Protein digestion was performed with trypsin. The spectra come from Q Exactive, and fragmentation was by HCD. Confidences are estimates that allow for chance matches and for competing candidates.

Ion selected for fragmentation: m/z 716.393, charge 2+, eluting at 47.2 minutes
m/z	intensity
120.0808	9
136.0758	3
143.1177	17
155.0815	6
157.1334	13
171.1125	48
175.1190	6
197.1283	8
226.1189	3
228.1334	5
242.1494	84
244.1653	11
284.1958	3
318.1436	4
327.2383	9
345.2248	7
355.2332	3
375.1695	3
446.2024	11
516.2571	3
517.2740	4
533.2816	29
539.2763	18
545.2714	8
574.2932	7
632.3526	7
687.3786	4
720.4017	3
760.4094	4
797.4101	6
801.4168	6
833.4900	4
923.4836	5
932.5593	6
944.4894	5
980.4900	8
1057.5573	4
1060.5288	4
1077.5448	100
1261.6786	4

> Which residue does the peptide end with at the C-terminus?
Arginine (R).

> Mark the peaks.
y1 +R = 175.1190 | y5 = 533.2816 | y6 +V = 632.3526 | y7 +Q = 760.4094 | y9 +GY = 980.4900 | y10 +P = 1077.5448 | y10²⁺ = 539.2763 | b2 +AV = 171.1125 | b3 +A = 242.1494 | b4 +I = 355.2332 | y5-NH3 = 516.2571 | y10-NH3 = 1060.5288 | a2 = 143.1177 | a4 = 327.2383 | PG internal = 155.0815 | VP internal = 197.1283 | QV internal = 228.1334 | VAI internal = 284.1958 | PGY internal = 318.1436 | PGYQ internal = 446.2024 | PGYQV internal = 545.2714 | immonium F = 120.0808 | immonium Y = 136.0758

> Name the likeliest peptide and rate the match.
AVAIPGYQVPFGGR
Posterior probability: 99%